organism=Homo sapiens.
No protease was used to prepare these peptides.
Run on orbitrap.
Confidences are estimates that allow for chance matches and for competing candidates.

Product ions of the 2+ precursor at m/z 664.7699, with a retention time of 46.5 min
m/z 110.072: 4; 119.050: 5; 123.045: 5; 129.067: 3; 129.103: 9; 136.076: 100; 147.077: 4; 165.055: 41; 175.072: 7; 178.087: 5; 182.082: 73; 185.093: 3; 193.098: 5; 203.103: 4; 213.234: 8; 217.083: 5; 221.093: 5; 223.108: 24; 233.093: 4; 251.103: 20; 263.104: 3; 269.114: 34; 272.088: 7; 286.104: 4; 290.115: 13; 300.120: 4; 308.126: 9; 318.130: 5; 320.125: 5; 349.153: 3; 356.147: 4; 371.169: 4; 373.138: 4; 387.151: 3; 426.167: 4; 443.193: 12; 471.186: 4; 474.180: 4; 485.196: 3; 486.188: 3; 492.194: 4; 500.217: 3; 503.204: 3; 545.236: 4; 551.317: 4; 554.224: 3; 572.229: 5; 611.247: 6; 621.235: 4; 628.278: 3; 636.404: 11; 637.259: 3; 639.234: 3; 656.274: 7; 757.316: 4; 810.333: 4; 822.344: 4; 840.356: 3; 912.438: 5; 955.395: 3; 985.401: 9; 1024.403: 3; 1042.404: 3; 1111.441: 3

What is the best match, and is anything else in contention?
YSGYGQTTDSSY
Certainty: 0.99

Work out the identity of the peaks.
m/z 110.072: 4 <?>; 119.050: 5 <?>; 123.045: 5 <?>; 129.067: 3 <?>; 129.103: 9 <?>; 136.076: 100 <immonium Y>; 147.077: 4 <int(SS-CO)>; 165.055: 41 <?>; 175.072: 7 <int(SS)>; 178.087: 5 <?>; 182.082: 73 <y(1)>; 185.093: 3 <int(TT-H2O)>; 193.098: 5 <int(GY-CO)>; 203.103: 4 <int(TT)>; 213.234: 8 <?>; 217.083: 5 <int(TD)>; 221.093: 5 <int(GY)>; 223.108: 24 <a(2)>; 233.093: 4 <b(2)-H2O>; 251.103: 20 <b(2)>; 263.104: 3 <?>; 269.114: 34 <y(2)>; 272.088: 7 <?>; 286.104: 4 <?>; 290.115: 13 <b(3)-H2O>; 300.120: 4 <int(TTD-H2O)>; 308.126: 9 <b(3)>; 318.130: 5 <int(TTD)>; 320.125: 5 <?>; 349.153: 3 <int(YGQ)>; 356.147: 4 <y(3)>; 371.169: 4 <?>; 373.138: 4 <?>; 387.151: 3 <?>; 426.167: 4 <?>; 443.193: 12 <a(4)>; 471.186: 4 <b(4)>; 474.180: 4 <?>; 485.196: 3 <?>; 486.188: 3 <?>; 492.194: 4 <?>; 500.217: 3 <?>; 503.204: 3 <?>; 545.236: 4 <?>; 551.317: 4 <?>; 554.224: 3 <?>; 572.229: 5 <y(5)>; 611.247: 6 <?>; 621.235: 4 <?>; 628.278: 3 <a(6)>; 636.404: 11 <?>; 637.259: 3 <?>; 639.234: 3 <b(6)-NH3>; 656.274: 7 <b(6)>; 757.316: 4 <b(7)>; 810.333: 4 <?>; 822.344: 4 <?>; 840.356: 3 <b(8)-H2O>; 912.438: 5 <?>; 955.395: 3 <b(9)-H2O>; 985.401: 9 <?>; 1024.403: 3 <?>; 1042.404: 3 <b(10)-H2O>; 1111.441: 3 <?>

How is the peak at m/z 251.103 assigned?
m/z 251.103, ion b(2), the first 2 residues (YS), charge 1+.

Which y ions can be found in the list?
y1, y2, y3 and y5.

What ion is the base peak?
m/z 136.076 represents immonium Y, namely the immonium ion of tyrosine.